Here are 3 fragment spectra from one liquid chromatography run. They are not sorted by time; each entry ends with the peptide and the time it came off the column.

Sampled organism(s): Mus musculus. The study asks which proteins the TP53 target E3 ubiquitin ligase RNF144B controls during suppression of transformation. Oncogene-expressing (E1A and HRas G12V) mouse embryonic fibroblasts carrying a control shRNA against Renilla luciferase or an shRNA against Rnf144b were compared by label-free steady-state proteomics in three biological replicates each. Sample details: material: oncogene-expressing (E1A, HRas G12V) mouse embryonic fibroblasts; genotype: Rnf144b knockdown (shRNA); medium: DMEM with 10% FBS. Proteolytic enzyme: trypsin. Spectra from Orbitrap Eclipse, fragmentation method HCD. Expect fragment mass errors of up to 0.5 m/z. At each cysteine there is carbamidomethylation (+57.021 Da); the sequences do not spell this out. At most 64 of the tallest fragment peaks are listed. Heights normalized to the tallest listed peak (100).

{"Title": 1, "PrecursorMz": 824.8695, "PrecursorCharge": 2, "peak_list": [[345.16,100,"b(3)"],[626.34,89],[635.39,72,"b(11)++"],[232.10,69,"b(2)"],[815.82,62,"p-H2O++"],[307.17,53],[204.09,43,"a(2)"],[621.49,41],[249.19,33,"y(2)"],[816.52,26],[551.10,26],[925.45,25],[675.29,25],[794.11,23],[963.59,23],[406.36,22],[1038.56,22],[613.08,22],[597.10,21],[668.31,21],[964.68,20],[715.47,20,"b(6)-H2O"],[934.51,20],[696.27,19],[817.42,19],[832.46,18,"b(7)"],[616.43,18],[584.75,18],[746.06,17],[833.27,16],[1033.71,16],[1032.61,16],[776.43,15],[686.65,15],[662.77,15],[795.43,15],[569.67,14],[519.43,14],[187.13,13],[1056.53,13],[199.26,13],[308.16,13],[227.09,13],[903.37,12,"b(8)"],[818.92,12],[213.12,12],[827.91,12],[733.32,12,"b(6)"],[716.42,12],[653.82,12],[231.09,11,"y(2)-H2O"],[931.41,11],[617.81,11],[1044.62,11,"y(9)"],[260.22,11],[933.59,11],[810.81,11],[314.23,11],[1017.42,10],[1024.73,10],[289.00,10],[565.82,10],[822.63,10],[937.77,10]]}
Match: CALMEQVAHQTMVM (99%)
RT (min): 75.9

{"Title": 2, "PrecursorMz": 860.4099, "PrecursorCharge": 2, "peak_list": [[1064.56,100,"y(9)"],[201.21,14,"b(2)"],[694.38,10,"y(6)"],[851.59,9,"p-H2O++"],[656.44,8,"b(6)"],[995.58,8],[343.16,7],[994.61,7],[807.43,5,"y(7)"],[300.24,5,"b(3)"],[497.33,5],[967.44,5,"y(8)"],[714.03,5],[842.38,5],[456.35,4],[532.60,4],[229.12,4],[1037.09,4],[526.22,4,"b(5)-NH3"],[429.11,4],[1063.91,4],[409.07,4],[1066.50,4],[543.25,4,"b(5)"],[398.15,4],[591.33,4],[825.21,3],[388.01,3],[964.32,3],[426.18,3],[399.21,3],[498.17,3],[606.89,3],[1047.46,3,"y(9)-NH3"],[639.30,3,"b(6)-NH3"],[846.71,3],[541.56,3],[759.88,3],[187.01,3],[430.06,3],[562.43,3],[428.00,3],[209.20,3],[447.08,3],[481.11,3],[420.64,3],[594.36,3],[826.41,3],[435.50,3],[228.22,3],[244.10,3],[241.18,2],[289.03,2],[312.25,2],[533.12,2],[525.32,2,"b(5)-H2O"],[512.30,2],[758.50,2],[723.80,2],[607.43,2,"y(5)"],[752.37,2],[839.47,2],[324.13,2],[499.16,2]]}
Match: SLVENLPCISCASNR (99%)
RT (min): 65.7

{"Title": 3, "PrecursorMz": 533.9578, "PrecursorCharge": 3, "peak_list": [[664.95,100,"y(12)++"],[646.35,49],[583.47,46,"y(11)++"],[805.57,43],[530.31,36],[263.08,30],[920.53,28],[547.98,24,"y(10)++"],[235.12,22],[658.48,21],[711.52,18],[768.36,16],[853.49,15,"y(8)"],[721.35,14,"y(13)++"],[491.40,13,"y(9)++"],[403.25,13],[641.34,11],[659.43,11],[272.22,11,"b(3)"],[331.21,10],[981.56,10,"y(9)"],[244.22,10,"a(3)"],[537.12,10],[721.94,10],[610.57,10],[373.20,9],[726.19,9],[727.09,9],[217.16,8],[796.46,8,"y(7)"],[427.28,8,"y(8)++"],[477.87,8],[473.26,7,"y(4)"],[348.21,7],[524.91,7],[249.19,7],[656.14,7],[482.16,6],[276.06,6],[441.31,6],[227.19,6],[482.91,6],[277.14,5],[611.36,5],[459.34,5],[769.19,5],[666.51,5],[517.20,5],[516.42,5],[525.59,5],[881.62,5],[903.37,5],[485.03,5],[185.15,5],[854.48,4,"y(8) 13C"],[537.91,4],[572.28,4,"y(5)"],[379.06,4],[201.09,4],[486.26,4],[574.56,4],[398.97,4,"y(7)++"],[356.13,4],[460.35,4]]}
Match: SAIYALQGHSVAVQR (99%)
RT (min): 40.5